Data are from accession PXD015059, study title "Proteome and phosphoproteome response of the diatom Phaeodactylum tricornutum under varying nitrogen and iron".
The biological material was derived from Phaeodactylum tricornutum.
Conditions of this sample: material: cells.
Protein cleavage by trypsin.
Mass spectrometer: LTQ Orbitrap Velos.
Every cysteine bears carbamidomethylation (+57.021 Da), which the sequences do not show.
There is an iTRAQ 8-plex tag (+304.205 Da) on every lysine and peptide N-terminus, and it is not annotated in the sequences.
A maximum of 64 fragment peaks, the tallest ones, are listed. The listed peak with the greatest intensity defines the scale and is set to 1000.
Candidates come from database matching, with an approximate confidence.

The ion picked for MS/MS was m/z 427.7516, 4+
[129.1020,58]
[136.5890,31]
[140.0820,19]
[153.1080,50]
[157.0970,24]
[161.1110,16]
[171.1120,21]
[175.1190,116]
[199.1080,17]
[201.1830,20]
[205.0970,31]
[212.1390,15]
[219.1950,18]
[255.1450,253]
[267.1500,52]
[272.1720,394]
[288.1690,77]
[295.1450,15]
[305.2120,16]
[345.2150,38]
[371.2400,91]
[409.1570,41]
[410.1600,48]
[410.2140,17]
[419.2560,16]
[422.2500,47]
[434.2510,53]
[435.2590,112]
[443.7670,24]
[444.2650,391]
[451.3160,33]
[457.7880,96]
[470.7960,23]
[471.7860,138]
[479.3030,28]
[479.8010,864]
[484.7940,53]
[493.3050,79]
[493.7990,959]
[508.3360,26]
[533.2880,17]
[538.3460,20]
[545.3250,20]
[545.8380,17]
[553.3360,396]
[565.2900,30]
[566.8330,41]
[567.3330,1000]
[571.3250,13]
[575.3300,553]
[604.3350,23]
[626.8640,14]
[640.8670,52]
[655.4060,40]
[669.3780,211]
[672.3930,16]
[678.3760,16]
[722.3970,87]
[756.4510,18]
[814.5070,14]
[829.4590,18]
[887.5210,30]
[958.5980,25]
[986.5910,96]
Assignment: EVRPTVFFGVPR 99%
Mods: only the fixed ones | Precursor error: -0.1 ppm | Intensity explained: 68% | Bonds covered: 9 of 11 | Protein's organism: Phaeodactylum tricornutum | Observed mass: 1706.977 Da | Stretches of unproven order: V2-R3, P4-T5
Ion assignments:
[129.1020,58] int GV-CO
[136.5890,31] y2++
[140.0820,19] none
[153.1080,50] none
[157.0970,24] int GV
[161.1110,16] none
[171.1120,21] int PT-CO
[175.1190,116] y1
[199.1080,17] int PT
[201.1830,20] none
[205.0970,31] int FG
[212.1390,15] none
[219.1950,18] none
[255.1450,253] y2-NH3
[267.1500,52] int FF-CO
[272.1720,394] y2
[288.1690,77] y5++
[295.1450,15] int FF
[305.2120,16] cleaved tag
[345.2150,38] b3++
[371.2400,91] y3
[409.1570,41] none
[410.1600,48] none
[410.2140,17] none
[419.2560,16] none
[422.2500,47] none
[434.2510,53] b1
[435.2590,112] b5-H2O++
[443.7670,24] none
[444.2650,391] b5++
[451.3160,33] none
[457.7880,96] none
[470.7960,23] none
[471.7860,138] none
[479.3030,28] none
[479.8010,864] none
[484.7940,53] b6-H2O++
[493.3050,79] none
[493.7990,959] b6++
[508.3360,26] none
[533.2880,17] none
[538.3460,20] none
[545.3250,20] none
[545.8380,17] none
[553.3360,396] none
[565.2900,30] none
[566.8330,41] none
[567.3330,1000] b7++
[571.3250,13] none
[575.3300,553] y5
[604.3350,23] none
[626.8640,14] none
[640.8670,52] b8++
[655.4060,40] none
[669.3780,211] b9++
[672.3930,16] b3-NH3
[678.3760,16] none
[722.3970,87] y6
[756.4510,18] none
[814.5070,14] none
[829.4590,18] none
[887.5210,30] b5
[958.5980,25] a6
[986.5910,96] b6